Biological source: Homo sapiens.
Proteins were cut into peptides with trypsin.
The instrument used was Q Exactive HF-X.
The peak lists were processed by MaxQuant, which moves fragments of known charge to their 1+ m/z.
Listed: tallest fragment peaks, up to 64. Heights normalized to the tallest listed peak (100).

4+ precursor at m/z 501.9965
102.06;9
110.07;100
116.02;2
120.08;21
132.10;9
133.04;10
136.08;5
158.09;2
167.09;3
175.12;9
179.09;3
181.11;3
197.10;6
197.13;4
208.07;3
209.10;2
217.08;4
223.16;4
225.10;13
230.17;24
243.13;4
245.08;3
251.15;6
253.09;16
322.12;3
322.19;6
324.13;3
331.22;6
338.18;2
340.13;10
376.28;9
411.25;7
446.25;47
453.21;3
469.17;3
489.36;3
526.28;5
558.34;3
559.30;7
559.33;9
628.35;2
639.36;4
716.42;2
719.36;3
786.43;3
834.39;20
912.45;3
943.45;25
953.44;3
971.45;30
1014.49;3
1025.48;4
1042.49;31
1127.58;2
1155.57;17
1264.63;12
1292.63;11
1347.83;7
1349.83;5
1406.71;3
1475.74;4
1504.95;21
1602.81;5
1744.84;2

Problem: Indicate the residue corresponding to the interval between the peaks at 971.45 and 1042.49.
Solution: A gap of 71.04 fits alanine (A), residue mass 71.04.

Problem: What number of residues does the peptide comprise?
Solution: It contains 15 residues.

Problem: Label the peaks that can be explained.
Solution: 132.10 is y1 +L, 331.22 is b1 +[TMT6plex]-T, 446.25 is b2 +D, 559.33 is b3 +L, 719.36 is b4 +C[Carbamidomethyl], 834.39 is b5 +D, 971.45 is b6 +H, 1042.49 is b7 +A, 1155.57 is b8 +L, 1292.63 is b9 +H, 1744.84 is b13, 243.13 is y2-H2O, 953.44 is b6-H2O, 943.45 is a6, 1014.49 is a7, 1127.58 is a8, 1264.63 is a9, 181.11 is int HA-CO, 197.10 is int SH-CO, 209.10 is int HA, 217.08 is int DE-CO, 223.16 is int LH-CO, 225.10 is int SH, 245.08 is int DE, 251.15 is int LH, 253.09 is int DH, 322.12 is int SHD-H2O, 322.19 is int HAL, 324.13 is int DHA, 338.18 is int HIS, 340.13 is int SHD, 453.21 is int ISHD, 469.17 is int SHDE, 102.06 is Imm-E, 110.07 is Imm-H, 133.04 is Imm-C(cam), 230.17 is intact tag

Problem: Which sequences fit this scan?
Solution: [TMT6plex]-TDLC[Carbamidomethyl]DHALHISHDEL (confidence 99%)

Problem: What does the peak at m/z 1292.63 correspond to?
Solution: The signal at m/z 1292.63 is annotated b9: the first 9 residues (TDLCDHALH), charge 1+.